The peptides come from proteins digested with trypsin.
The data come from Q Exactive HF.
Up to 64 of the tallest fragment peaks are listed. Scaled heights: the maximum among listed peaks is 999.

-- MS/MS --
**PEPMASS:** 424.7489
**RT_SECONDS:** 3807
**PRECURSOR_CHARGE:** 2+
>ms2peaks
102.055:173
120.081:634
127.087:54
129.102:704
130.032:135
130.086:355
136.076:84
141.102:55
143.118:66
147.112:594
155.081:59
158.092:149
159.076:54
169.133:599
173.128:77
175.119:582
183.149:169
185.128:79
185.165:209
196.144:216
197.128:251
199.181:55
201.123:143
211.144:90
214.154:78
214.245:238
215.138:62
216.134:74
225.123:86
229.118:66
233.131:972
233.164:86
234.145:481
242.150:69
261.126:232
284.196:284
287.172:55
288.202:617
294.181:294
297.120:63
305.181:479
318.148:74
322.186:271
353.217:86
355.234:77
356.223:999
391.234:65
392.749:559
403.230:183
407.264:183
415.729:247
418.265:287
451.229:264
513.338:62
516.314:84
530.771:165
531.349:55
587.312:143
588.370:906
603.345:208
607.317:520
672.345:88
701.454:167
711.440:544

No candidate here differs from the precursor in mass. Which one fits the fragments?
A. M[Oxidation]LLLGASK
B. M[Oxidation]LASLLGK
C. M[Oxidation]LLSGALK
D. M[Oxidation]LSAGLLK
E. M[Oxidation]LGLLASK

Answer: E
Number of matched b and y ions: 6 for A, 4 for B, 4 for C, 4 for D and 9 for E.

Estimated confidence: 0.99
Explained peaks: y1-H2O 129.10, y1-NH3 130.09, y1 147.11, b2-CH4SO 197.13, y4-NH3²⁺ 201.12, y2-H2O 216.13, a2 233.13, y2 234.15, b2 261.13, int(LGL) 284.20, y3-H2O 287.17, y3 305.18, b3 318.15, int(GLLA) 355.23, precursor-CH4SO²⁺ 392.75, y4 418.27, y5-H2O 513.34, y5 531.35, y6 588.37, y7 701.45